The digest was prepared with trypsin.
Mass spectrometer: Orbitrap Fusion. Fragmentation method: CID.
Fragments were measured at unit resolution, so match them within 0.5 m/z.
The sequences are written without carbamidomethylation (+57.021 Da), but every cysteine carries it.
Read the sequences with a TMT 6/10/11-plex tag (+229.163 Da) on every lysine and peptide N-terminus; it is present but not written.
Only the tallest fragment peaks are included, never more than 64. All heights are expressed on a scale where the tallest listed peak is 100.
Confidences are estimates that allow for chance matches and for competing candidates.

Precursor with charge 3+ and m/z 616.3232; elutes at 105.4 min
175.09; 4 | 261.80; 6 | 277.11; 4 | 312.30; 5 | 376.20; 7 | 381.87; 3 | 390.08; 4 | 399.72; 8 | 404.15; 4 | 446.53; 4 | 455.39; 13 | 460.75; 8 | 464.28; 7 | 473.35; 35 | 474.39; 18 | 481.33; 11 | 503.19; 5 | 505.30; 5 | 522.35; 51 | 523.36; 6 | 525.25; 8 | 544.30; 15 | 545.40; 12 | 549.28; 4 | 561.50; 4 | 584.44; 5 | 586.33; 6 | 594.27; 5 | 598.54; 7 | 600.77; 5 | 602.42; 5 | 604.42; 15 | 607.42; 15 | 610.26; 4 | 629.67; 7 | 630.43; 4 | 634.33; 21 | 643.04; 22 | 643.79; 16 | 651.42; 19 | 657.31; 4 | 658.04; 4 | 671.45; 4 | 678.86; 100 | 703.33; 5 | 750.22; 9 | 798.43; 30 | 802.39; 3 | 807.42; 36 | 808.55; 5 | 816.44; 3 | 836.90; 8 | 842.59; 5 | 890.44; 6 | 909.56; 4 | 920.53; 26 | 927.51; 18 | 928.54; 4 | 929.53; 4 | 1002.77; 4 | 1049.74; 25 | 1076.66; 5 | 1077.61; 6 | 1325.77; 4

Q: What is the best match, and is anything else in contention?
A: LYDEGIEFEPIHR (confidence 0.99)

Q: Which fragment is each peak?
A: 175.09 is y1, 261.80 is y4++, 312.30 is y2, 399.72 is y6++, 455.39 is y7-H2O++, 460.75 is b6++, 464.28 is y7++, 505.30 is y4-NH3, 522.35 is y4, 523.36 is y4 isotope, 525.25 is b7++, 549.28 is y9++, 634.33 is y5-NH3, 651.42 is y5, 671.45 is y11++, 798.43 is y6, 807.42 is b5, 808.55 is b5 isotope, 836.90 is b12++, 920.53 is b6, 927.51 is y7, 928.54 is y7 isotope, 1049.74 is b7, 1325.77 is b9